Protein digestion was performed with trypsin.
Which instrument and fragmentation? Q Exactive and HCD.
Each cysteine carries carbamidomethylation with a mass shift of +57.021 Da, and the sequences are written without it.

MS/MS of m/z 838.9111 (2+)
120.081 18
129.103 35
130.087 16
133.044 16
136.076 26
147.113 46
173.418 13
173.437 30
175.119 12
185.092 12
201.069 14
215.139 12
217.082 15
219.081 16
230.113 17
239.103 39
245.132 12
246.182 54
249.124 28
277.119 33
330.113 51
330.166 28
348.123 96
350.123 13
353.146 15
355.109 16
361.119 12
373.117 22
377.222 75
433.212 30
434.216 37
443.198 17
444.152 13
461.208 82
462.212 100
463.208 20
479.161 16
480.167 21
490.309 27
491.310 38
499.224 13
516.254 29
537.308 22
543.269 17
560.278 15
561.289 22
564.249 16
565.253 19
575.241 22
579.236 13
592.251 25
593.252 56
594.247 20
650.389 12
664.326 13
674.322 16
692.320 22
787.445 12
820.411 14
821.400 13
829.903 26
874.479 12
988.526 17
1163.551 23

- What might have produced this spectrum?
  1. QTCAEVNSHLYQVK - 99%

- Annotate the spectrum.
  147.113 is y1, 246.182 is y2, 537.308 is y4, 650.389 is y5, 787.445 is y6, 874.479 is y7, 988.526 is y8, 230.113 is b2, 129.103 is y1-18, 130.087 is y1-17, 373.117 is b3-17, 444.152 is b4-17, 829.903 is precursor-18(2+), 133.044 is imm(C(cam)), 136.076 is imm(Y)

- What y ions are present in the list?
  y1, y2, y4, y5, y6, y7 and y8.

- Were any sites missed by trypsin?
  None were missed.